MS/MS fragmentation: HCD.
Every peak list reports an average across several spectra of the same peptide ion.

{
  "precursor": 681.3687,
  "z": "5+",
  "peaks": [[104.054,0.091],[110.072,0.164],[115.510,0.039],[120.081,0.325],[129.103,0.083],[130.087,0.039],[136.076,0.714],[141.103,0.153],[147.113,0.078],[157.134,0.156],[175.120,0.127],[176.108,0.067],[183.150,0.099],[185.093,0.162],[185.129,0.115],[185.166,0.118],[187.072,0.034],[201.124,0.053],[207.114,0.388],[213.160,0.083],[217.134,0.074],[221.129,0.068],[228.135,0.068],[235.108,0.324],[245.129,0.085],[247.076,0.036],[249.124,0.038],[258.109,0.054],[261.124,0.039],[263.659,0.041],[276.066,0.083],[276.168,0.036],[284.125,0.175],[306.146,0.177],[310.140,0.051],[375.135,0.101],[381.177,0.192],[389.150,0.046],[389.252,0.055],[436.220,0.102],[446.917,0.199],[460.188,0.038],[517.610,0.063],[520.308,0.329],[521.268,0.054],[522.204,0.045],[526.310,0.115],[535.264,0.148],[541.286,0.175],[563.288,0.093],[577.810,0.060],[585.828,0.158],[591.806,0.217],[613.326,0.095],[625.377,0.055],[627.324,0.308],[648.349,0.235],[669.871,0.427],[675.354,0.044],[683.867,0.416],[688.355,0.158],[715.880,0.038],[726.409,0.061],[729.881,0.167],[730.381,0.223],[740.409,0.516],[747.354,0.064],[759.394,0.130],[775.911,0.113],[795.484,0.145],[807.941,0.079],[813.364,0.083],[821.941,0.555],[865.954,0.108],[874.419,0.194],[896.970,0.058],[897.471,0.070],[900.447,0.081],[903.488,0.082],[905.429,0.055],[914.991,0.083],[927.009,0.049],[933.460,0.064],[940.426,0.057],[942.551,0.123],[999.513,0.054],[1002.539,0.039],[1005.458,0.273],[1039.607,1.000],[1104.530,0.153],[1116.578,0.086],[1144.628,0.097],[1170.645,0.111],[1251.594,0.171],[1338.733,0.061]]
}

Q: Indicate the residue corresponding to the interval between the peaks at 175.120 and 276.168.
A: The residue matching the gap of 101.048 is threonine (T), residue mass 101.048.

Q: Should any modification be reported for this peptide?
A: No modification to report.

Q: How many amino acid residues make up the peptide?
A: Residues: 30.

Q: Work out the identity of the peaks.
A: 175.120 [y1 +R], 276.168 [y2 +T], 389.252 [y3 +L], 526.310 [y4 +H], 263.659 [y4++], 176.108 [y4+++], 625.377 [y5 +V], 228.135 [y6+++ +G], 795.484 [y7 +L], 942.551 [y8 +F], 1039.607 [y9 +P], 520.308 [y9++], 1170.645 [y10 +M], 585.828 [y10++], 1338.733 [y12 +PA], 669.871 [y12++], 446.917 [y12+++], 775.911 [y14++ +PD], 517.610 [y14+++], 185.129 [b2 +LA], 1002.539 [b9], 1116.578 [b10 +N], 627.324 [b11++ +H], 683.867 [b12++ +L], 740.409 [b13++ +I], 821.941 [b14++ +Y], 927.009 [b16++ +PI], 675.354 [b12-NH3++], 157.134 [a2], 185.166 [int. IV-CO], 213.160 [int. IV], 217.134 [int. PF-CO], 245.129 [int. PF], 261.124 [int. YP], 284.125 [int. DPA], 310.140 [int. PDP], 381.177 [int. PDPA], 104.054 [imm M], 110.072 [imm H], 120.081 [imm F], 136.076 [imm Y]

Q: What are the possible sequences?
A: LAPEHNQIVNHLIYPIPDPAMPFLGVHLTR - very high, 99%

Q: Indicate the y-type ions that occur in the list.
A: y1, y2, y3, y4, y5, y6, y7, y8, y9, y10, y12 and y14.